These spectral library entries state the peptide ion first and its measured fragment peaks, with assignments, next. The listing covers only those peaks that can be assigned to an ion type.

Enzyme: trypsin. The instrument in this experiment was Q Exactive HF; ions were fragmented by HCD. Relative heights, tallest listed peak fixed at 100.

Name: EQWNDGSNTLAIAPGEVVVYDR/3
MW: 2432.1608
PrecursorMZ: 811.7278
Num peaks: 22
159.091 6 immonium W
175.119 14 y1
185.129 5 internal LA
240.098 11 b2-H2O
258.109 10 b2
284.124 10 internal PGE
383.192 6 internal PGEV
482.263 5 internal PGEVV
517.268 8 y9 2+
517.772 8 y9 2+ 13C
651.347 16 y5
750.423 7 y6
879.452 7 y7
936.488 13 y8
1014.385 10 b9-H2O
1032.408 8 b9
1033.535 100 y9
1086.555 7 y10-H2O
1104.565 21 y10
1216.521 9 b11
1217.667 6 y11
1288.680 12 y12
Conf.: almost certain, 99%

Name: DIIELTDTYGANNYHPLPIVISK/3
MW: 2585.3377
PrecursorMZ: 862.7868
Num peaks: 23
129.102 9 y1-H2O
136.076 18 immonium Y
147.113 14 y1
183.148 11 internal PL-CO
201.123 100 a2
211.144 11 internal PL
215.139 29 y4-NH3 2+
216.136 11 y2-H2O
229.118 77 b2
234.144 44 y2
243.134 50 internal IE
310.213 18 internal PIV
318.131 9 internal TDT
342.202 42 b3
347.226 19 y3
446.300 22 y4
471.245 45 b4
584.325 11 b5
656.437 32 y6
866.571 59 y8
885.474 12 y16-NH3 2+
1003.636 23 y9
1166.712 11 y10
Conf.: almost certain, 99%

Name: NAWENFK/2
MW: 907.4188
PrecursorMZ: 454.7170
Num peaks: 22
120.080 44 immonium F
129.102 43 y1-H2O
130.086 35 y1-NH3
147.112 44 y1
158.093 100 a2
159.092 65 immonium W
169.060 42 b2-NH3
186.087 36 b2
226.080 9 internal EN-H2O
244.092 16 internal EN
294.180 45 y2
316.128 23 internal WE
353.663 15 y5-NH3 2+
372.168 17 b3
391.202 19 y3-NH3
408.226 41 y3
430.173 25 internal WEN
519.255 44 y4-H2O
520.245 15 y4-NH3
537.266 73 y4
706.323 31 y5-NH3
723.346 80 y5
Conf.: almost certain, 98%

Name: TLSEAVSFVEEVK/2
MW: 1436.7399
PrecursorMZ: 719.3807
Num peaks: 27
120.081 6 immonium F
129.102 6 y1-H2O
130.086 6 y1-NH3
147.112 11 y1
187.144 100 a2
189.087 5 internal SE-CO
207.113 15 internal SF-CO
215.139 33 b2
217.082 9 internal SE
235.107 6 internal SF
246.182 7 y2
284.162 4 b3-H2O
288.120 14 internal SEA
302.173 6 b3
334.178 7 internal VSF
358.163 6 internal VEE
413.202 8 b4-H2O
484.243 8 b5-H2O
504.271 12 y4
603.338 12 y5
733.383 4 y6-NH3
750.398 8 y6
837.435 39 y7
936.504 22 y8
1007.533 18 y9
1136.596 8 y10
1223.627 35 y11
Conf.: almost certain, 99%